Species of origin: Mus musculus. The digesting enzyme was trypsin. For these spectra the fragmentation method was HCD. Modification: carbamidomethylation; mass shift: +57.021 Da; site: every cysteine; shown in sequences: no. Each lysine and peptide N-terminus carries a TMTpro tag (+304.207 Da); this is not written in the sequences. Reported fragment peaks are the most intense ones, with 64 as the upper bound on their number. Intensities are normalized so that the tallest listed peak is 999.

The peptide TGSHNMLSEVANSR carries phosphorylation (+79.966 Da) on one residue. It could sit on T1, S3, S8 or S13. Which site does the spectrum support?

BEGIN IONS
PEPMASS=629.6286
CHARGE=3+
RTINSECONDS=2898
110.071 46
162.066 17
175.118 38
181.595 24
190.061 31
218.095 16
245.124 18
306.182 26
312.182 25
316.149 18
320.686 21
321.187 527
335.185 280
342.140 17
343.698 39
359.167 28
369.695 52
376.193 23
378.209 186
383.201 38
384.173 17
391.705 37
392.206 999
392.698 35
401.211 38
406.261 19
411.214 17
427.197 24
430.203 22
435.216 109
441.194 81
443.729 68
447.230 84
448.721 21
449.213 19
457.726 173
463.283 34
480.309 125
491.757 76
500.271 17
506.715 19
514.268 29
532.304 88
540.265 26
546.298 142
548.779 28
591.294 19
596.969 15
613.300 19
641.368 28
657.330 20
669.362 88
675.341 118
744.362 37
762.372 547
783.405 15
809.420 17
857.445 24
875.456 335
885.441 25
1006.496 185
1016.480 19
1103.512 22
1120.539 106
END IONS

b(1)+ at 406.261 and b(2)+ at 463.283: consistent with S3, not with T1. With the modification on S3 there is a fit to y(7)+ at 762.372, y(8)+ at 875.456 and y(9)+ at 1006.496; with it on S8 there is not. Evidence: y(7)+ at 762.372, y(8)+ at 875.456 and y(9)+ at 1006.496. Fits S3. Does not fit S13. The modification is assigned to S3: TGS(ph)HNMLSEVANSR.

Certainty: very strong
Assignments: 392.206: b(5)-H3PO4++, 762.372: y(7)+, 875.456: y(8)+, 335.185: b(4)-H3PO4++, 1006.496: y(9)+, 457.726: b(6)-H3PO4++, 546.298: y(5)+, 675.341: y(6)+, 1120.539: y(10)+, 669.362: b(4)-H3PO4+, 532.304: b(3)-H3PO4+, 447.230: y(4)+, 441.194: b(5)++, 110.071: imm(H), 175.118: y(1)+, 744.362: y(7)-H2O+, 463.283: b(2)+, 514.268: b(7)-H3PO4++, 359.167: y(3)-NH3+, 857.445: y(8)-H2O+, 376.193: y(3)+, 430.203: y(4)-NH3+, 1103.512: y(10)-NH3+, 657.330: y(6)-H2O+, 406.261: b(1)+, 506.715: b(6)++, 245.124: y(2)-NH3+, 316.149: internal SEV, 384.173: b(4)++, 783.405: b(5)-H3PO4+, 596.969: p-H3PO4+++